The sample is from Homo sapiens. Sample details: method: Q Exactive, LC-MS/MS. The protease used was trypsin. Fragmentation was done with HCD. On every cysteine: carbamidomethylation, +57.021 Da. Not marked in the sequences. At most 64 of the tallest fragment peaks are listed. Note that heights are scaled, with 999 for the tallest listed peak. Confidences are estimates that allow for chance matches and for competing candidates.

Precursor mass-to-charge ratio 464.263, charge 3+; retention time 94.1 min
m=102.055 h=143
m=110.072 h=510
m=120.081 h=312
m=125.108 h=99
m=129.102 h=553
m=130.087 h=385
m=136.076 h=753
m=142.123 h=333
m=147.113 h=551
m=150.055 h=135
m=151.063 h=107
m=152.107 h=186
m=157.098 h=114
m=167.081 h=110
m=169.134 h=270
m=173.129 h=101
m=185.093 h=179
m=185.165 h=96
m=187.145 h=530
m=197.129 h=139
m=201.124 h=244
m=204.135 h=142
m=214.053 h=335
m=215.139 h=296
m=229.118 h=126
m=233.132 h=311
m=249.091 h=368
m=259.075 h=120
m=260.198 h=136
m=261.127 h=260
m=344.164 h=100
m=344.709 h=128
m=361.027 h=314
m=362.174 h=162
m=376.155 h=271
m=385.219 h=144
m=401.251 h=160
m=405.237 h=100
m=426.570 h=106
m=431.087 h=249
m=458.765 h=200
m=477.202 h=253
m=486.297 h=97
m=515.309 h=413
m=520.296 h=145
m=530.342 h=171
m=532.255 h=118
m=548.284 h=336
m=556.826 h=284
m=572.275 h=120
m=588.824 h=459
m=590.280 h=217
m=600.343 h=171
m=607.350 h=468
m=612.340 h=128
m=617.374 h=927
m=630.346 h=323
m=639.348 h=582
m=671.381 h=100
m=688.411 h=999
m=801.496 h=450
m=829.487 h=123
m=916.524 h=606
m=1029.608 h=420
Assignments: 147.113 y1 +K, 260.198 y2 +I, 530.342 y4 +NR, 617.374 y5 +S, 688.411 y6 +A, 344.709 y6^2+, 801.496 y7 +I, 401.251 y7^2+, 916.524 y8 +D, 458.765 y8^2+, 1029.608 y9 +L, 515.309 y9^2+, 588.824 y10^2+ +M[+15.9949], 639.348 y11^2+ +T, 426.570 y11^3+, 215.139 b2 +LT, 362.174 b3 +M[+15.9949], 590.280 b5 +LD, 129.102 y1-H2O, 130.087 y1-NH3, 600.343 y5-NH3, 671.381 y6-NH3, 556.826 y10-CH4SO^2+, 607.350 y11-CH4SO^2+, 630.346 y11-H2O^2+, 197.129 b2-H2O, 344.164 b3-H2O, 572.275 b5-H2O, 187.145 a2, 201.124 int LD-CO, 229.118 int LD, 233.132 int M[+15.9949]L-CO, 249.091 int TM[+15.9949], 261.127 int M[+15.9949]L, 376.155 int M[+15.9949]LD, 477.202 int TM[+15.9949]LD
Hits:
* LTM[+15.9949]LDIASNRIK 0.99
PTMs: oxidation on M3
Chemical formula: C59H107N17O19S
Protein match: Protein phosphatase 1 regulatory subunit 7 (PPP1R7, Q15435)
Residues whose order the peaks leave open: N9-R10